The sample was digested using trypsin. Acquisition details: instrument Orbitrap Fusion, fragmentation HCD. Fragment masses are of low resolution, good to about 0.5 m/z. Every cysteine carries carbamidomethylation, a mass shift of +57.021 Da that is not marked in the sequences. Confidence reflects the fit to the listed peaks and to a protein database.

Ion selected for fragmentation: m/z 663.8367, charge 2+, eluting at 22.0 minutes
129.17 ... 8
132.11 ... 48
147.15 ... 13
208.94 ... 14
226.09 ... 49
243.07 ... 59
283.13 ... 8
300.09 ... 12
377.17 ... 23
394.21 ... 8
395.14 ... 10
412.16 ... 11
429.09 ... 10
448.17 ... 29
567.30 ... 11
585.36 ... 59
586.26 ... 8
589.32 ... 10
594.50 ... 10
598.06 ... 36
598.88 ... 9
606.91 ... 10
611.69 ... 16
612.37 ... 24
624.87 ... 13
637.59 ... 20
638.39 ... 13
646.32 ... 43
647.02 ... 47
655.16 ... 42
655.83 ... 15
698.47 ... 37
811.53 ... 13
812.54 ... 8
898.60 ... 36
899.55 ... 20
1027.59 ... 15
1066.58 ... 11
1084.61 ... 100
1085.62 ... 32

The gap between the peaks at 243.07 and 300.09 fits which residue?
For a gap of 57.02, the match is glycine (G), with residue mass 57.02.

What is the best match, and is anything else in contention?
NQGESLIHATEK
Match confidence: almost certain

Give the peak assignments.
| m/z | ion |
|---|---|
| 129.17 | y1-H2O |
| 147.15 | y1 |
| 226.09 | b2-NH3 |
| 243.07 | b2 |
| 283.13 | b3-NH3 |
| 300.09 | b3 |
| 377.17 | y3 |
| 412.16 | b4-NH3 |
| 429.09 | b4 |
| 448.17 | y4 |
| 567.30 | y5-H2O |
| 585.36 | y5 |
| 586.26 | y5 iso1 |
| 606.91 | y11(2+) |
| 612.37 | b6-NH3 |
| 655.16 | precursor-H2O(2+) |
| 698.47 | y6 |
| 811.53 | y7 |
| 812.54 | y7 iso1 |
| 898.60 | y8 |
| 899.55 | y8 iso1 |
| 1027.59 | y9 |
| 1066.58 | y10-H2O |
| 1084.61 | y10 |
| 1085.62 | y10 iso1 |

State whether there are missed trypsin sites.
No.

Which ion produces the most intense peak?
The ion observed at m/z 1084.61 is y10. It represents the last 10 residues (GESLIHATEK), charge 1+.

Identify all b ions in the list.
b2, b3 and b4.

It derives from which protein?
Chaperone protein DnaK (dnaK, A9W6R7), residues 532 to 543.